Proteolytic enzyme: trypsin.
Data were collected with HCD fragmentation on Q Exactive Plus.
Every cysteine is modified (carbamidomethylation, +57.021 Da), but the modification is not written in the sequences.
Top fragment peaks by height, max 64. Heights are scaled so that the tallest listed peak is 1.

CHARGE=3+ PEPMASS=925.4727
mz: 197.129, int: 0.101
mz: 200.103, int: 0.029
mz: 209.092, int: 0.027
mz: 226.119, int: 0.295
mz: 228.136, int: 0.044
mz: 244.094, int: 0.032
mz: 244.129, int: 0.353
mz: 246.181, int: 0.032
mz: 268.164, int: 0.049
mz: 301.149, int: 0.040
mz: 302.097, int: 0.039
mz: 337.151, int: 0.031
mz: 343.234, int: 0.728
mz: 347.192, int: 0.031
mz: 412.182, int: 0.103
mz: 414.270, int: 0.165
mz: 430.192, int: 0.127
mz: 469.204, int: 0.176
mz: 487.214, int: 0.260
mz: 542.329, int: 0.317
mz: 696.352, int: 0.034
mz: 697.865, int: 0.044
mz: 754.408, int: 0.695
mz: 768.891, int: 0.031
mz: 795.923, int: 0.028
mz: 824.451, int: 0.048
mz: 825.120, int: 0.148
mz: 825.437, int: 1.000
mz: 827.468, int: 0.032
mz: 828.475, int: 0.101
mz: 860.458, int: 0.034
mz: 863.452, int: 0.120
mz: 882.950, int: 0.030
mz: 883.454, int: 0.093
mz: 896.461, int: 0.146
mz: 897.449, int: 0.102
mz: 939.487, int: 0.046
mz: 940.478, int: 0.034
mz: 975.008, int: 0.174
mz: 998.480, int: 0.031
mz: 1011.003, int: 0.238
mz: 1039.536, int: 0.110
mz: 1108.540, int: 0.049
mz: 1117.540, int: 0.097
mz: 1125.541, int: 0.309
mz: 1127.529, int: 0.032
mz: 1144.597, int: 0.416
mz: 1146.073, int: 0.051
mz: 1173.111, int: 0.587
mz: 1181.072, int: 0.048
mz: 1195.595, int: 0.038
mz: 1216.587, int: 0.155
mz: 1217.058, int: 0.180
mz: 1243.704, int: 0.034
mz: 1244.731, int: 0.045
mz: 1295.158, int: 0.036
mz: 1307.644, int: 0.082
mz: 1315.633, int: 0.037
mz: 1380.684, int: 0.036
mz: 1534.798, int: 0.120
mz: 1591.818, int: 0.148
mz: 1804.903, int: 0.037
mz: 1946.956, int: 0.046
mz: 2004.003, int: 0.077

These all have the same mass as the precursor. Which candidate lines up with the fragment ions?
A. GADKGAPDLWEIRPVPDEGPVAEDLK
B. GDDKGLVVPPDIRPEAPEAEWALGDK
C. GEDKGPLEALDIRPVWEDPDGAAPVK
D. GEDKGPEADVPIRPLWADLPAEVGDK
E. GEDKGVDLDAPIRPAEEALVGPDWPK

GEDKGPLEALDIRPVWEDPDGAAPVK, candidate C.

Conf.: high, 98%
Annotation: 197.13 is int(PV) | 200.10 is int(GAA) | 244.09 is int(DGA) | 244.13 is int(DK) | 246.18 is y2 | 268.16 is int(GPL) | 301.15 is int(DKG) | 302.10 is b3 | 343.23 is y3 | 412.18 is b4-H2O | 414.27 is y4 | 430.19 is b4 | 469.20 is b5-H2O | 487.21 is b5 | 542.33 is y6 | 697.87 is b13(2+) | 754.41 is y8 | 768.89 is y14(2+) | 795.92 is b15(2+) | 825.44 is y15(2+) | 863.45 is y24(3+) | 882.95 is y16(2+) | 939.49 is y17(2+) | 975.01 is y18(2+) | 998.48 is y10 | 1011.00 is b18(2+) | 1039.54 is y19(2+) | 1108.54 is b20-NH3(2+) | 1125.54 is b11 | 1144.60 is y21(2+) | 1173.11 is y22(2+) | 1181.07 is b22(2+) | 1216.59 is b23(2+) | 1380.68 is y13